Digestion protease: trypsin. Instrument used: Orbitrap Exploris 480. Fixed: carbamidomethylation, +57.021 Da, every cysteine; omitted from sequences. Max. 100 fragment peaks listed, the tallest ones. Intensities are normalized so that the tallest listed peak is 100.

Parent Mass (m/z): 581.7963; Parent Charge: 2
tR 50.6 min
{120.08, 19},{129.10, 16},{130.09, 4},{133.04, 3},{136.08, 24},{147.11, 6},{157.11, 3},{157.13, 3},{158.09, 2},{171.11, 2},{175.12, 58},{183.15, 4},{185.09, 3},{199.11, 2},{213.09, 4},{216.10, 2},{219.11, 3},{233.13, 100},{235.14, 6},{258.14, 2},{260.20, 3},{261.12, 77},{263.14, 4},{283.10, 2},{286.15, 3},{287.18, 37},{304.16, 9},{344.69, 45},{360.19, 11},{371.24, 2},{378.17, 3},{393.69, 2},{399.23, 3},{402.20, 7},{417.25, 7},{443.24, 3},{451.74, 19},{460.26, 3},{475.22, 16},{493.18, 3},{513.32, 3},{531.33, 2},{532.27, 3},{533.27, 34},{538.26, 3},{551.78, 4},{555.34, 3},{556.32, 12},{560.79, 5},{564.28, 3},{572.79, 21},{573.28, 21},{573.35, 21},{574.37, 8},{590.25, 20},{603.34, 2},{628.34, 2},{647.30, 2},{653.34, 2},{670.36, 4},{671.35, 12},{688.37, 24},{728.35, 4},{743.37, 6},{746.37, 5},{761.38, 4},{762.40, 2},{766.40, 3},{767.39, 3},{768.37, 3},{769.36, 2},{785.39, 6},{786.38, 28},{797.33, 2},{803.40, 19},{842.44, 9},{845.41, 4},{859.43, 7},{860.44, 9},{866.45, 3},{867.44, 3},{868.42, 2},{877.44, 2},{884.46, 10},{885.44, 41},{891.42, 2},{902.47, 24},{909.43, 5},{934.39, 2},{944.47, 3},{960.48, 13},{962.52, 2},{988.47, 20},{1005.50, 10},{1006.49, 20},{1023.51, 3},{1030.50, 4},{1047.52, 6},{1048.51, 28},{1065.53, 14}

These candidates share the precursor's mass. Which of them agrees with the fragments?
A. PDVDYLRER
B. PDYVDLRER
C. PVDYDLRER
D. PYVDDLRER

Candidate D, PYVDDLRER. How many b and y ions match? 11 for A, 14 for B, 13 for C and 19 for D.

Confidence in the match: 0.99
Explained peaks:
136.08  immonium Y
157.11  y1-H2O
158.09  y1-NH3
175.12  y1
233.13  a2
235.14  int YV-CO
261.12  b2
263.14  int YV
286.15  y2-H2O
287.18  y4++
304.16  y2
344.69  y5++
360.19  b3
378.17  int YVD
393.69  y6-NH3++
399.23  int LRE
402.20  y6++
443.24  y3-NH3
451.74  y7++
460.26  y3
475.22  b4
533.27  y8++
555.34  y4-H2O
556.32  y4-NH3
572.79  parent-H2O++
573.28  parent-NH3++
573.35  y4
590.25  b5
670.36  y5-H2O
671.35  y5-NH3
688.37  y5
785.39  y6-H2O
786.38  y6-NH3
803.40  y6
859.43  b7
884.46  y7-H2O
885.44  y7-NH3
902.47  y7
960.48  a8
988.47  b8
1047.52  y8-H2O
1048.51  y8-NH3
1065.53  y8